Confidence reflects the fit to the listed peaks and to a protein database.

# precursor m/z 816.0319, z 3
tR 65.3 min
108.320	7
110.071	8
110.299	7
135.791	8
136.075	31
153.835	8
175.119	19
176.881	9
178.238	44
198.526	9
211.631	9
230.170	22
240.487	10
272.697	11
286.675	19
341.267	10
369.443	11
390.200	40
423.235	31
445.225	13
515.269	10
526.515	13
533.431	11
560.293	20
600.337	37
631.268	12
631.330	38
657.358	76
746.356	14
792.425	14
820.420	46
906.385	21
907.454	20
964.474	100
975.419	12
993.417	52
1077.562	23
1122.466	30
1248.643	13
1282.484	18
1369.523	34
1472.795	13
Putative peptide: (tmt)-C(cam)PIGYSGLSC(cam)ESC(cam)DAHFTR (confidence 99%)
Theoretical neutral mass: 2445.0714 Da
Precursor error: +1.0 ppm
Backbone bonds with an ion: 16 of 18
From protein: Heparan sulfate proteoglycan 2 (HSPG2, A0ABI8AJX6)
Location: 750-768
Species: Felis catus
Precursor neutral mass: 2445.074 Da
Residues whose order the peaks leave open: P2-I3, F17-T18
Marked peaks:
mz,ion
110.071,immonium H
136.075,immonium Y
175.119,y1
230.170,tag ion
390.200,b1
423.235,y3
560.293,y4
600.337,b3
631.330,y5
657.358,b4
746.356,y6
792.425,a5
820.420,b5
906.385,y7
907.454,b6
964.474,b7
993.417,y8
1077.562,b8
1122.466,y9
1282.484,y10
1369.523,y11

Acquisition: The analysed material came from Felis catus. Recorded for this sample: material: kidney medulla. The digest was prepared with trypsin. Acquisition was done on Orbitrap Fusion Lumos.